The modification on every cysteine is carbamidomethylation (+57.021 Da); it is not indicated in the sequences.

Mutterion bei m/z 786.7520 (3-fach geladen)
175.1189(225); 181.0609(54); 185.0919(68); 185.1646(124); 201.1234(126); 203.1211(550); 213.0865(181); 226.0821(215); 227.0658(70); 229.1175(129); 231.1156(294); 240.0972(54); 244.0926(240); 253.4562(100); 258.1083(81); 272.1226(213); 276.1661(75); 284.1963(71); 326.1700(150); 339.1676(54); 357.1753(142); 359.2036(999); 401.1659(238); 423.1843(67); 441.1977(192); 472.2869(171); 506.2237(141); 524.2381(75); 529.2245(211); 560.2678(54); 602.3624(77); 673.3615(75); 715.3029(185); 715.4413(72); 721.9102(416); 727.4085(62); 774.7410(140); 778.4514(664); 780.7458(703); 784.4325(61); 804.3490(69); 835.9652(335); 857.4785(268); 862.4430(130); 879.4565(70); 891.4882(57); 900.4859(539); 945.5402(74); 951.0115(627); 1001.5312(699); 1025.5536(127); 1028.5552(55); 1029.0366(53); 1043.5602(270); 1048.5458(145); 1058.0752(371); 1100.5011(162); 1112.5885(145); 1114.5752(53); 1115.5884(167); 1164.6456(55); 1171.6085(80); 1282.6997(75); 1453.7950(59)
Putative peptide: QDLTTEDIPRMITEIITNVR
Confidence: 99%
Modifications: none | Elemental formula: C100H172N28O35S | Monoisotopic mass: 2357.2261 Da | Mass error: +3.4 ppm | Protein match: Vitellogenin (NEMVEDRAFT_v1g205229, A7S177) | Position in protein: 394-413 | Organism: Nematostella vectensis
Identified fragments:
175.1189(225) [y1]; 181.0609(54) [?]; 185.0919(68) [?]; 185.1646(124) [?]; 201.1234(126) [internal-DL-CO]; 203.1211(550) [?]; 213.0865(181) [?]; 226.0821(215) [b2-H2O]; 227.0658(70) [b2-NH3]; 229.1175(129) [internal-DL]; 231.1156(294) [?]; 240.0972(54) [?]; 244.0926(240) [b2]; 253.4562(100) [?]; 258.1083(81) [?]; 272.1226(213) [?]; 276.1661(75) [?]; 284.1963(71) [?]; 326.1700(150) [internal-DIP]; 339.1676(54) [b3-H2O]; 357.1753(142) [b3]; 359.2036(999) [?]; 401.1659(238) [?]; 423.1843(67) [?]; 441.1977(192) [b4-NH3]; 472.2869(171) [?]; 506.2237(141) [?]; 524.2381(75) [?]; 529.2245(211) [?]; 560.2678(54) [?]; 602.3624(77) [y5]; 673.3615(75) [?]; 715.3029(185) [?]; 715.4413(72) [y6]; 721.9102(416) [y12 2+]; 727.4085(62) [?]; 774.7410(140) [?]; 778.4514(664) [y13 2+]; 780.7458(703) [p-H2O 3+]; 784.4325(61) [?]; 804.3490(69) [?]; 835.9652(335) [y14 2+]; 857.4785(268) [?]; 862.4430(130) [?]; 879.4565(70) [?]; 891.4882(57) [y15-H2O 2+]; 900.4859(539) [y15 2+]; 945.5402(74) [y8]; 951.0115(627) [y16 2+]; 1001.5312(699) [y17 2+]; 1025.5536(127) [?]; 1028.5552(55) [?]; 1029.0366(53) [?]; 1043.5602(270) [?]; 1048.5458(145) [?]; 1058.0752(371) [y18 2+]; 1100.5011(162) [?]; 1112.5885(145) [?]; 1114.5752(53) [?]; 1115.5884(167) [y19 2+]; 1164.6456(55) [?]; 1171.6085(80) [?]; 1282.6997(75) [?]; 1453.7950(59) [?]

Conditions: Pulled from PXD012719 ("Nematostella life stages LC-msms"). Biological source: Nematostella vectensis. Digest: trypsin. Instrument and fragmentation method: Q Exactive, HCD.